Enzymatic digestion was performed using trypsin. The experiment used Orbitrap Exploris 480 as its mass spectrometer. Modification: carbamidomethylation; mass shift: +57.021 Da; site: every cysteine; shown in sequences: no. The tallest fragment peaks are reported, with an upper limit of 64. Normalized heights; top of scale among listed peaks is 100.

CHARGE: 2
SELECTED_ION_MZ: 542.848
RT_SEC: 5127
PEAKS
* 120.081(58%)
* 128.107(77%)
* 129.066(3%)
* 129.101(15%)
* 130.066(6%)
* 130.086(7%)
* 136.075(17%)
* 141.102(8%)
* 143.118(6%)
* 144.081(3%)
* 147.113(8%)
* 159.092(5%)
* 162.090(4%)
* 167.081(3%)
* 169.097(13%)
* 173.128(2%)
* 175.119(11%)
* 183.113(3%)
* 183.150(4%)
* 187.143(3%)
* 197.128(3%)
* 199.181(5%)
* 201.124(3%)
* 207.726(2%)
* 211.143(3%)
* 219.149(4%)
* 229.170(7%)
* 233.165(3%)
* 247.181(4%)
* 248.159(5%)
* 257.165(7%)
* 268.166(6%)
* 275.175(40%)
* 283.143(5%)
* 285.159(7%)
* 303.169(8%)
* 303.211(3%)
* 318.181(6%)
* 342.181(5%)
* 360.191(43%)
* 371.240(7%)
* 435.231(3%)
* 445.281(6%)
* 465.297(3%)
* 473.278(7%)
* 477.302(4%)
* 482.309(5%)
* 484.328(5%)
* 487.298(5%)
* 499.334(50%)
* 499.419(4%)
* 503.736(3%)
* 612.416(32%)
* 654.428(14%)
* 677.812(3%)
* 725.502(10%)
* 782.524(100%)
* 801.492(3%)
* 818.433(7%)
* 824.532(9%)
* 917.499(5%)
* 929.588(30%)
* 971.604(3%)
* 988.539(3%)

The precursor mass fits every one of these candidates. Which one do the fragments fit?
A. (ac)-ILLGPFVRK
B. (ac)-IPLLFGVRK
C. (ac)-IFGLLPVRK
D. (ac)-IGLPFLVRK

(ac)-IFGLLPVRK, candidate C. Compare the matched b and y ions: 5 for A, 4 for B, 11 for C and 4 for D.

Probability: 0.85
What each peak is: 120.081 is F immonium, 128.107 is a1, 129.101 is y1-H2O, 130.086 is y1-NH3, 147.113 is y1, 183.150 is internal-LP-CO, 197.128 is internal-PV, 211.143 is internal-LP, 275.175 is a2, 285.159 is b2-H2O, 303.169 is b2, 303.211 is y2, 318.181 is internal-FGL, 342.181 is b3-H2O, 360.191 is b3, 445.281 is a4, 465.297 is y8²⁺, 473.278 is b4, 482.309 is y4-NH3, 499.334 is y4, 612.416 is y5, 725.502 is y6, 782.524 is y7, 929.588 is y8